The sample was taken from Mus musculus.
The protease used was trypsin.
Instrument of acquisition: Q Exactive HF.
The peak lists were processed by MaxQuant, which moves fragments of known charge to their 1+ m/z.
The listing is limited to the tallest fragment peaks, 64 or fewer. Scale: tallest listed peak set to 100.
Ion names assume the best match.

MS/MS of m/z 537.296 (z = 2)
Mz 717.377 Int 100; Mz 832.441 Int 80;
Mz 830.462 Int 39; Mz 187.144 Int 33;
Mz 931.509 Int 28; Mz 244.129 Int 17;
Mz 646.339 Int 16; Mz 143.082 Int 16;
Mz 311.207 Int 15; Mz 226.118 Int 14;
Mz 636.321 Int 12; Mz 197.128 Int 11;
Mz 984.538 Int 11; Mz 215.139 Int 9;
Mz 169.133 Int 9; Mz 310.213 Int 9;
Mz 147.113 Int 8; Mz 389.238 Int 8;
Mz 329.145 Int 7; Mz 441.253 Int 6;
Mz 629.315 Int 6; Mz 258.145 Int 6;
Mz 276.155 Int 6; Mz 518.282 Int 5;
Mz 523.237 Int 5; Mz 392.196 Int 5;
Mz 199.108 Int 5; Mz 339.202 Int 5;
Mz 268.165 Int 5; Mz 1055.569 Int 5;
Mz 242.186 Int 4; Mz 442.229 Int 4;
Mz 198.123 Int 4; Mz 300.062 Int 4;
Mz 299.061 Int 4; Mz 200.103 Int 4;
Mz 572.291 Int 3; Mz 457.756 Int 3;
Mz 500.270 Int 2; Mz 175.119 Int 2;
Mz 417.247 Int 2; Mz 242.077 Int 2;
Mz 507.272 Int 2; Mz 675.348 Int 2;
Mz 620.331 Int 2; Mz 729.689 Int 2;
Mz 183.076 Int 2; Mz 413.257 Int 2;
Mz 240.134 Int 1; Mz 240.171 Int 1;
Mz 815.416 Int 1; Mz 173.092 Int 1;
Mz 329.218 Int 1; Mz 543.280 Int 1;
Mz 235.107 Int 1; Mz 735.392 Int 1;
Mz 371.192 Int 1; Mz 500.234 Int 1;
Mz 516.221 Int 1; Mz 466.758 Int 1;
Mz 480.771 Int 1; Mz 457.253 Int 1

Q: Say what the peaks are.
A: {"y1 +K": 147.113, "y2 +E": 276.155, "y3 +L": 389.238, "y4 +E": 518.282, "y5 +Q": 646.339, "y6 +A": 717.377, "y7 +L": 830.462, "y8 +T": 931.509, "b2 +AA": 143.082, "b3 +T": 244.129, "y2-H2O": 258.145, "y4-H2O": 500.270, "y5-NH3": 629.315, "y8-H2O²⁺": 457.253, "y9-H2O": 984.538, "b3-H2O": 226.118, "b4-H2O": 339.202, "int AT": 173.092, "int TL-CO": 187.144, "int TL-H2O": 197.128, "int AQ": 200.103, "int TL": 215.139, "int AQE": 329.145, "int QEL": 371.192, "int LAQE": 442.229, "int QELE": 500.234}

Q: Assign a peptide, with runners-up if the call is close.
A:
1. AATLAQELEK: firm, 99%